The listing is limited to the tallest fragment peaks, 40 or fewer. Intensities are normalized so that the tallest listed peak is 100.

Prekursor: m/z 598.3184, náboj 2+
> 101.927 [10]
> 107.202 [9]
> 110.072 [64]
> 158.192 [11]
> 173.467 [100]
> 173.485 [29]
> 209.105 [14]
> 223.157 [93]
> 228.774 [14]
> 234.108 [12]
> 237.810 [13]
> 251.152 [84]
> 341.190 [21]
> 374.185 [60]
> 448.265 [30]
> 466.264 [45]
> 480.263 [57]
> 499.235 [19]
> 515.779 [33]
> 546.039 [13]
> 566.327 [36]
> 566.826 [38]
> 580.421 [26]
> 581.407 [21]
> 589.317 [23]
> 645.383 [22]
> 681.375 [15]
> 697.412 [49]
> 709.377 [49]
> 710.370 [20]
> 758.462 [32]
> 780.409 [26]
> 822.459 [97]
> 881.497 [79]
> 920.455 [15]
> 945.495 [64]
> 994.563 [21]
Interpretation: HITM[Oxidation]PLLHAF (99%)
Modifications: oxidation on M4; Mass error: +0.2 ppm; Bonds covered: 6 of 9; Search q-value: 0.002; Source protein: Dihydroorotate dehydrogenase (quinone), mitochondrial (ura3, B6JXQ5); Taxon: Schizosaccharomyces japonicus; Observed mass: 1194.622 Da; Peptide ends: one end was not made by the enzyme
Annotated peaks:
- 822.459: b7
- 223.157: a2
- 251.152: b2
- 881.497: y8-CH4SO
- 110.072: imm. H
- 945.495: y8
- 374.185: y3
- 480.263: b8^2
- 697.412: y6
- 709.377: b6
- 566.826: precursor-CH4SO^2 13C
- 566.327: precursor-CH4SO^2
- 515.779: b9^2
- 758.462: b7-CH4SO
- 589.317: precursor-H2O^2
- 499.235: b4
- 681.375: a6
- 209.105: internal HA

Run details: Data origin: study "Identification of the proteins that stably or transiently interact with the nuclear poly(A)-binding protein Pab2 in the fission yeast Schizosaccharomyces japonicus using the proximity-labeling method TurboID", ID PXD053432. The sample derives from Schizosaccharomyces japonicus. Digestion was done with trypsin. Acquisition details: instrument Orbitrap Fusion, fragmentation HCD.